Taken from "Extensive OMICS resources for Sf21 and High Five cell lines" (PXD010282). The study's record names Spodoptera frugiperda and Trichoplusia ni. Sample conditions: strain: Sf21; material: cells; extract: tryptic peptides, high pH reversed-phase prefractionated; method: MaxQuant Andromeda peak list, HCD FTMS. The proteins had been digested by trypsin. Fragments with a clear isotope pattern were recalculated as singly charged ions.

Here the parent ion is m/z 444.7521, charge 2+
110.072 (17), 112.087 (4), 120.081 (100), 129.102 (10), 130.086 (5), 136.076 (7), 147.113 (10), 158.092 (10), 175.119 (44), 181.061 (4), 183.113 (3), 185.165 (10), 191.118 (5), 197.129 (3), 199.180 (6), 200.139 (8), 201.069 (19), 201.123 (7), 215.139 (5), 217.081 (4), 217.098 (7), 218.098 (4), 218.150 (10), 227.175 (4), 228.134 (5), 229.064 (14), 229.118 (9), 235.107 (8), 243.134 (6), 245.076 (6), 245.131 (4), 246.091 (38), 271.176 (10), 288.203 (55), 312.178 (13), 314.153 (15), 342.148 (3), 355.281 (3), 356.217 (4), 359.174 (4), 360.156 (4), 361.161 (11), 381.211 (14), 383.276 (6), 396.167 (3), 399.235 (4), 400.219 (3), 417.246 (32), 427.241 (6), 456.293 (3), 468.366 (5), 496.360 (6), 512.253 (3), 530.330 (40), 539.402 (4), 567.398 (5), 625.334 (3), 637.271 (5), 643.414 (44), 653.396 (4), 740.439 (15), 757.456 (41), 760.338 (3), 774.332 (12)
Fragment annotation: 112.09 [R-NH3 immonium]; 158.09 [y1-NH3+]; 175.12 [y1+]; 199.18 [internal LL-CO]; 200.14 [internal NL-CO]; 215.14 [internal LE-CO]; 218.10 [a2+]; 227.18 [internal LL]; 228.13 [internal NL]; 229.06 [b2-NH3+]; 243.13 [internal LE]; 246.09 [b2+]; 271.18 [y2-NH3+]; 288.20 [y2+]; 342.15 [b3-NH3+]; 356.22 [internal LLE]; 359.17 [b3+]; 399.24 [y3-H2O+]; 400.22 [y3-NH3+]; 417.25 [y3+]; 530.33 [y4+]; 643.41 [y5+]; 757.46 [y6+]
ID: MNLLEIR, probability 0.99
Modifications: none
Formula: C38H69N11O11S
Calculated monoisotopic mass: 887.4899 Da
Intensity explained: 50%
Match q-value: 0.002
Order taken from the database: none